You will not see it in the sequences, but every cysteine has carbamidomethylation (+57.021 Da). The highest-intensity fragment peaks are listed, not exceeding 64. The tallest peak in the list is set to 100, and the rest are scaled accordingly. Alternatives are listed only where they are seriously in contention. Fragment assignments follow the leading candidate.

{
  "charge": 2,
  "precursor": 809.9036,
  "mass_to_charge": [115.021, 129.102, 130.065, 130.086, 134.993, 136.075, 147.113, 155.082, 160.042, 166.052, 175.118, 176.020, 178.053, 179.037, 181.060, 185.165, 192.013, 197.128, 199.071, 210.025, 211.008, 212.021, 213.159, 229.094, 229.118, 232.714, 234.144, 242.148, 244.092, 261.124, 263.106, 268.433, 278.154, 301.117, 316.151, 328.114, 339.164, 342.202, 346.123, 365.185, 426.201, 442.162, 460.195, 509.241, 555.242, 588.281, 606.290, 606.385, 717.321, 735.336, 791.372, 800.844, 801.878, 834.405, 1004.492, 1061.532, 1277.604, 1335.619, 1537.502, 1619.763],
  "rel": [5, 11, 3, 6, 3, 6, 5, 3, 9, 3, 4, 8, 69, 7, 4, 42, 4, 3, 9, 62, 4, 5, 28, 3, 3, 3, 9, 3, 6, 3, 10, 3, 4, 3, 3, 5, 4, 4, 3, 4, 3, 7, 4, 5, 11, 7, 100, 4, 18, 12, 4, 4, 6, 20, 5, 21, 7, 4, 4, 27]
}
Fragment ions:
* 129.102 = y1-H2O
* 130.086 = y1-NH3
* 147.113 = y1
* 155.082 = internal-PG
* 185.165 = a2
* 213.159 = b2
* 229.118 = internal-VE
* 244.092 = internal-EGG
* 261.124 = y2-NH3
* 278.154 = y2
* 316.151 = internal-VES
* 328.114 = internal-ESE-H2O
* 342.202 = b3
* 346.123 = internal-ESE
* 365.185 = y3
* 509.241 = y5
* 588.281 = y6-H2O
* 606.290 = y6
* 717.321 = y7-H2O
* 735.336 = y7
* 834.405 = y8
* 1061.532 = y11
* 1277.604 = y13
Call: LVESEGGLVQ(deam)PGSSMK
Match confidence: near certain
Elemental formula: C68H115N17O26S | Theoretical neutral mass: 1617.7920 Da | Error: +0.4 ppm | Matched intensity: 49% | Cleavages seen: 10 of 15 | Taxon: Mus musculus | Residues the ladder does not order: L1-V2, S4-E5, G6-L8, G12-S13

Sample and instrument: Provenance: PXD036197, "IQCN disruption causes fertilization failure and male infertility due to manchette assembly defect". Organism: Mus musculus. Recorded for this sample: strain: C57BL/6J; material: testis; time: 8 weeks of age; extract: calmodulin immunoprecipitation eluate. The proteins had been digested by trypsin. For these measurements the instrument was Q Exactive HF. Peaks come from MaxQuant's processed lists, in which most multiply charged fragments are given as 1+.